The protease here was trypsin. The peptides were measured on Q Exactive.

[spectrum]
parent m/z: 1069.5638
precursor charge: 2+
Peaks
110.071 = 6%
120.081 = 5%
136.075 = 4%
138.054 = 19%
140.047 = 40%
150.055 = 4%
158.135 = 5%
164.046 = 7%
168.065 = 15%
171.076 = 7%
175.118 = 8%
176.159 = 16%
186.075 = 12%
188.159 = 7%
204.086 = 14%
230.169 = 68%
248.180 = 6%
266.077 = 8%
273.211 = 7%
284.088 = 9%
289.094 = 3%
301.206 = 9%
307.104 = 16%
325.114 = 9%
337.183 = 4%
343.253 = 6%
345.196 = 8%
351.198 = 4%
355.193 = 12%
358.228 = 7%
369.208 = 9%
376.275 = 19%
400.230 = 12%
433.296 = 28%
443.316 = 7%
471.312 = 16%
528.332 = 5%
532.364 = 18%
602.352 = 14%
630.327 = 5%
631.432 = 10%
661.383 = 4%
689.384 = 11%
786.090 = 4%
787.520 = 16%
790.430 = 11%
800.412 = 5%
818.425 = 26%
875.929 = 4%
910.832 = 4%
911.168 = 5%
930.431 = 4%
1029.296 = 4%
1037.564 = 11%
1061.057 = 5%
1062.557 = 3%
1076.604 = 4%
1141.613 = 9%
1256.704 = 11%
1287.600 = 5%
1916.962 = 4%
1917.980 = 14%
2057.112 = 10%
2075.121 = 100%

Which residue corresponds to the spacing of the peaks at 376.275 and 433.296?
That is a gap of 57.021, so it matches glycine (G) (residue mass 57.021).

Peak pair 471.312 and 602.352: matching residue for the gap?
A gap of 131.040 fits methionine (M), residue mass 131.040.

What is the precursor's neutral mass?
Result 2137.113 Da; calc: (m/z − 1.00728) × 2.

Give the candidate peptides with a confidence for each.
(+229.16)-AGLMSEPM(+15.99)SSDGVVVGK(+229.16) (confidence 85%); (+229.16)-AGLMSEP(+15.99)MSSDGVVVGK(+229.16) (confidence 15%)
The doubt is over which residue is modified.

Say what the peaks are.
376.275 = y1, 433.296 = y2, 532.364 = y3, 631.432 = y4, 787.520 = y6, 1076.604 = y9, 301.206 = b1, 358.228 = b2, 471.312 = b3, 602.352 = b4, 689.384 = b5, 818.425 = b6, 1256.704 = y11-CH4SO, 800.412 = b6-H2O, 1287.600 = b11-CH4SO, 273.211 = a1, 443.316 = a3, 661.383 = a5, 790.430 = a6, 1037.564 = precursor-CH4SO++, 1061.057 = precursor-NH3++, 230.169 = intact tag

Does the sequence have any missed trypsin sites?
None present.

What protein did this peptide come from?
Fibronectin type-III domain-containing protein (NEMVEDRAFT_v1g242265, A7S1W3), residues 6248 to 6264.